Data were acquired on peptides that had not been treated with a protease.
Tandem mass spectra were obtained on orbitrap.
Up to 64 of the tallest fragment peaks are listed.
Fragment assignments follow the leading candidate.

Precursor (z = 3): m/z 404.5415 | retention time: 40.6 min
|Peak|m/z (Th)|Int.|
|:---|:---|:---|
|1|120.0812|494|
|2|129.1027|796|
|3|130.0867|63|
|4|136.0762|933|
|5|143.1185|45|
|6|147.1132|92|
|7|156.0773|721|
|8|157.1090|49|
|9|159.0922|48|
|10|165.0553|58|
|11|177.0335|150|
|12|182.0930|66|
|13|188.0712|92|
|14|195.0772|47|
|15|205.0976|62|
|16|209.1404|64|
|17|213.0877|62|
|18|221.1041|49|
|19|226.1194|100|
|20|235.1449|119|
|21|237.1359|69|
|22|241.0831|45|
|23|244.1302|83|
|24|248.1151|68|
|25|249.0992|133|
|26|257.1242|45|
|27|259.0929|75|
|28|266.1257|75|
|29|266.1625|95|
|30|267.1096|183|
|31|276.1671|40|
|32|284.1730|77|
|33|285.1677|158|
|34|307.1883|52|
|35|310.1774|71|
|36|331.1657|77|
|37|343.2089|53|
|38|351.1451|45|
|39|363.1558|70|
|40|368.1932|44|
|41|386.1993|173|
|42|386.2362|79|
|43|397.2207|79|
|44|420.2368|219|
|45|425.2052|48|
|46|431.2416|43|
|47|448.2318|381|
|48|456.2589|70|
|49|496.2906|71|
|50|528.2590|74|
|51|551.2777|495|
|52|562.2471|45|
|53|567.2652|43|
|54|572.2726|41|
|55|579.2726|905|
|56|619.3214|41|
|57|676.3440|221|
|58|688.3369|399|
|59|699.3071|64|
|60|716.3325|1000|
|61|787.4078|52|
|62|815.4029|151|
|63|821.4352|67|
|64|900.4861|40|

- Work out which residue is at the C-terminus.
  Histidine [H].

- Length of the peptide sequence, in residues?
  9 residues in total.

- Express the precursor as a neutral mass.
  1210.603 Da, obtained as 3 × (m/z − 1.00728).

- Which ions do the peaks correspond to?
  156.0773 y1 +H, 397.2207 y3 +LQ, 496.2906 y4 +V, 528.2590 y8(2+), 285.1677 b2 +RQ, 448.2318 b3 +Y, 579.2726 b4 +M, 716.3325 b5 +H, 815.4029 b6 +V, 266.1257 y2-H2O, 267.1096 y2-NH3, 562.2471 b4-NH3, 699.3071 b5-NH3, 420.2368 a3, 551.2777 a4, 688.3369 a5, 787.4078 a6, 209.1404 int HV-CO, 237.1359 int HV, 136.0762 Imm-Y

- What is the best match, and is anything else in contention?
  RQYMHVLQH (near certain, 99%)

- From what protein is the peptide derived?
  Protein FAM216A (FAM216A, Q8WUB2), residues 132 to 140.

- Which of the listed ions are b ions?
  b2, b3, b4, b5 and b6.

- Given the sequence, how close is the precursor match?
  Compared with the calculated m/z (404.5416), the error amounts to -0.2 ppm.